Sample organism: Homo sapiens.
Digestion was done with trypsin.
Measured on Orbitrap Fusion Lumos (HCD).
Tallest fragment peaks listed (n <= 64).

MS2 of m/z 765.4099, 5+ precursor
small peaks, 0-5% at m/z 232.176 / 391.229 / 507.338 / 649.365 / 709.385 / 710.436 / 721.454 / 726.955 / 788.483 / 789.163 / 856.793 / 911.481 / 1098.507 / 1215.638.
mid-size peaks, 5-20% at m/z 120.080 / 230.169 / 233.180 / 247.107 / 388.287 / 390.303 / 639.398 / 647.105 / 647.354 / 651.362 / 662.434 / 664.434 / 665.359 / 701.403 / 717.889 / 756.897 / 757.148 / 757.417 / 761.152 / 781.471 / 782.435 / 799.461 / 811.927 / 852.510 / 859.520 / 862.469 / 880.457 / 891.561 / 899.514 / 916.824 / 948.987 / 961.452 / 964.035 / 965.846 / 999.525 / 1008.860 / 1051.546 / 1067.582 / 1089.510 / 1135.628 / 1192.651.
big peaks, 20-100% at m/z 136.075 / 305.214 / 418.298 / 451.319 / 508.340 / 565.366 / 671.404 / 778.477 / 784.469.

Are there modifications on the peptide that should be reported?
Yes. Mods: a TMTpro tag on the N-terminus, a TMTpro tag on K7 and a TMTpro tag on K24.

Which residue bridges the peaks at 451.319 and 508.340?
It works out to 57.021, which fits glycine (G) (residue mass 57.021).

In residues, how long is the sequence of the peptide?
24 residues long.

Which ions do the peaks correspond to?
451.32 is y1 +K(+304.21), 508.34 is y2 +G, 671.40 is y3 +Y, 799.46 is y4 +Q, 811.93 is y10^2, 880.46 is y11^2 +H, 948.99 is y12^2 +H, 418.30 is b1 +(+304.21)-I, 565.37 is b2 +F, 664.43 is b3 +V, 721.45 is b4 +G, 778.48 is b5 +G, 891.56 is b6 +I, 662.43 is b7^2 +K(+304.21), 726.96 is b8^2 +E, 784.47 is b9^2 +D, 899.51 is b11^2 +TE, 964.04 is b12^2 +E, 862.47 is b17^3, 916.82 is b18^3 +Y, 965.85 is b19^3 +F, 1008.86 is b20^3 +E, 1051.55 is b21^3 +Q, 782.44 is y4-NH3, 911.48 is y5-NH3, 390.30 is a1, 120.08 is immonium F, 136.08 is immonium Y, 305.21 is intact tag

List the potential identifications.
{"(+304.21)-IFVGGIK(+304.21)EDTEEHHLRDYFEQYGK(+304.21)": "99%"}

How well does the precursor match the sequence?
The theoretical m/z is 765.4112, which gives an error of -1.8 ppm.

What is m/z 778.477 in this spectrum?
At m/z 778.477 the ion is b5, which denotes the first 5 residues (IFVGG), charge 1+.

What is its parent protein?
Heterogeneous nuclear ribonucleoprotein A1 (HNRNPA1, P09651), residues 107 to 130; it is shared, with other genes numbering 2.

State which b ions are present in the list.
b1, b2, b3, b4, b5, b6, b7, b8, b9, b11, b12, b17, b18, b19, b20 and b21.